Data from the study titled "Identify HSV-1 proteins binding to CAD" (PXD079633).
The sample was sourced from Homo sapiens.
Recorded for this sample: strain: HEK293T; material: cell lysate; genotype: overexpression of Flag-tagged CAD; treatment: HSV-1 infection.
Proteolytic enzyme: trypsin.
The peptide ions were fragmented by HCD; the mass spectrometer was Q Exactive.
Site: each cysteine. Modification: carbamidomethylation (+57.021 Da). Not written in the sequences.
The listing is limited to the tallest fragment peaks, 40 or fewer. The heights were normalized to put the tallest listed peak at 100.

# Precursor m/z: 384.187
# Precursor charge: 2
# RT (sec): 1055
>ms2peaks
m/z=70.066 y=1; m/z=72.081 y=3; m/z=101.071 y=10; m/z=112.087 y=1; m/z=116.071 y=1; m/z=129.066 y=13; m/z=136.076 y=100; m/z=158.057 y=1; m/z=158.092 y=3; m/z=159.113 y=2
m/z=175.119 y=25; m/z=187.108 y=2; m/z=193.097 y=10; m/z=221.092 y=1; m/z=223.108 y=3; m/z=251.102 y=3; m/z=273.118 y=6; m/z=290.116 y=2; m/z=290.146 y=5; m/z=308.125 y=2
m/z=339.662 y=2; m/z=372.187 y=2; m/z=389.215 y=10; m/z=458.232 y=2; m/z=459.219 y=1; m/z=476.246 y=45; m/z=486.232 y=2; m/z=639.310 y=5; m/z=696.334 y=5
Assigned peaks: 175.119 (y1 +R) | 290.146 (y2 +D) | 389.215 (y3 +V) | 476.246 (y4 +S) | 639.310 (y5 +Y) | 696.334 (y6 +G) | 129.066 (b2 +AG) | 158.092 (y1-NH3) | 273.118 (y2-NH3) | 372.187 (y3-NH3) | 458.232 (y4-H2O) | 459.219 (y4-NH3) | 339.662 (y6-H2O^2) | 101.071 (a2) | 159.113 (int. SV-CO) | 187.108 (int. SV) | 193.097 (int. GY-CO) | 221.092 (int. GY) | 223.108 (int. YS-CO) | 251.102 (int. YS) | 290.116 (int. GYS-H2O) | 308.125 (int. GYS) | 72.081 (immonium V) | 112.087 (immonium R-NH3) | 136.076 (immonium Y)
Match: AGYSVDR (99%)
PTMs: none; Elemental formula: C32H50N10O12; Monoisotopic mass: 766.3610 Da; Bonds covered: 6 of 6; From protein: Multifunctional protein CAD (CAD, P27708); Position in protein: 819-825; Cleavage: one end was not made by the enzyme; Residues whose order the peaks leave open: none